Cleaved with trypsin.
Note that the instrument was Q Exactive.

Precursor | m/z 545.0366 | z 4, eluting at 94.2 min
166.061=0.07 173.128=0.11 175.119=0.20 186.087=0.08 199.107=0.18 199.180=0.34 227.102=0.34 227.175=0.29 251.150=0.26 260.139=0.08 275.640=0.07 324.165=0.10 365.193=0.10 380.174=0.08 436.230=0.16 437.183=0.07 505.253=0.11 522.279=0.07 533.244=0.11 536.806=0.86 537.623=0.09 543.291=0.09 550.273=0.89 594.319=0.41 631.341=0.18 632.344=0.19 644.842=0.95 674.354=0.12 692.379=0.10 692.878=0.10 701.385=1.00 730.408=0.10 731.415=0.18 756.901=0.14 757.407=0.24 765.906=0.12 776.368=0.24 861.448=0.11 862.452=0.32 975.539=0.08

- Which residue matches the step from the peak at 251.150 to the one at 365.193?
  A residue mass of 114.043, that of asparagine (N), matches the observed gap of 114.043.

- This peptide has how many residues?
  Residue count: 19.

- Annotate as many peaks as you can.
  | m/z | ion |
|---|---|
| 175.119 | y1 +R |
| 536.806 | y9^2 |
| 594.319 | y10^2 +D |
| 644.842 | y11^2 +T |
| 701.385 | y12^2 +L |
| 765.906 | y13^2 +E |
| 543.291 | y14^3 +P |
| 251.150 | b2 +IH |
| 365.193 | b3 +N |
| 436.230 | b4 +A |
| 550.273 | b5 +N |
| 275.640 | b5^2 |
| 324.165 | b6^2 +P |
| 776.368 | b7 +E |
| 757.407 | y6-NH3 |
| 692.379 | y12-H2O^2 |
| 692.878 | y12-NH3^2 |
| 756.901 | y13-H2O^2 |
| 862.452 | y15-H2O^2 |
| 533.244 | b5-NH3 |
| 380.174 | b7-NH3^2 |
| 522.279 | a5 |
| 186.087 | NA internal |
| 199.107 | PE-CO internal |
| 227.102 | PE internal |

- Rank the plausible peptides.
  IHNANPELTDGQIQAMLRR
Chance of being right: 0.99

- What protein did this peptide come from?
  Acetyl-CoA carboxylase 1 (ACACA, Q13085, Homo sapiens), residues 2232 to 2250; the same sequence is also encoded elsewhere (other genes: 1).

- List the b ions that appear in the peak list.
  b2, b3, b4, b5, b6 and b7.

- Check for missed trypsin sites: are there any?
  1 skipped, after R18.